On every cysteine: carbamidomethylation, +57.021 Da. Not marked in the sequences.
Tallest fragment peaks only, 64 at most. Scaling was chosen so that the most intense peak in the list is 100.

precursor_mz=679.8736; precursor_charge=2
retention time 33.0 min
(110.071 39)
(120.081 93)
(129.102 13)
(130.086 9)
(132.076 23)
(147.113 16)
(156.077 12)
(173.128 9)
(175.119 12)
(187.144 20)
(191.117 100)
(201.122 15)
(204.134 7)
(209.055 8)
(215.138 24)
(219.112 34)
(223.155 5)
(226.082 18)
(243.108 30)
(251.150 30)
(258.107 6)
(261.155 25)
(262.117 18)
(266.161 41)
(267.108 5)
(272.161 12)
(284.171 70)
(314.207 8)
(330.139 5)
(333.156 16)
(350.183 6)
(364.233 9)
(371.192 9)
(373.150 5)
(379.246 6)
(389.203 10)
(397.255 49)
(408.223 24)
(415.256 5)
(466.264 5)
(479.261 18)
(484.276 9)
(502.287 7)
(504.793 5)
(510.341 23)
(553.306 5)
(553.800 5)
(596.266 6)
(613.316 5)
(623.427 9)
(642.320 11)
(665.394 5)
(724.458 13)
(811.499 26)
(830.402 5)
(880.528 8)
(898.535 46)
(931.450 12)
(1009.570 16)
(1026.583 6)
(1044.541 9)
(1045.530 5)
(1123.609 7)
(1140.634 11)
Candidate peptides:
- AFNQSSTLILHK, 0.99
PTMs: none
Precursor error: -2.0 ppm
Matched intensity: 72%
Backbone bonds with an ion: 10 of 11
Measured neutral mass: 1357.733 Da
Labelled peaks: imm. H (110.071); imm. F (120.081); y1-H2O (129.102); y1-NH3 (130.086); y1 (147.113); int. TL-CO (187.144); a2 (191.117); int. TL (215.138); b2 (219.112); int. LH-CO (223.155); int. NQ (243.108); int. LH (251.150); int. FN (262.117); y2-H2O (266.161); y2 (284.171); int. NQS (330.139); b3 (333.156); int. ILH (364.233); y3-H2O (379.246); int. SSTL (389.203); y3 (397.255); int. STLI (415.256); y9-H2O++ (504.793); y4 (510.341); y5 (623.427); y6 (724.458); y7 (811.499); y8-H2O (880.528); y8 (898.535); y9-NH3 (1009.570); y9 (1026.583); y10-NH3 (1123.609); y10 (1140.634)

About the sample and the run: Precursors were fragmented using HCD. Sample: chemically synthesised peptides.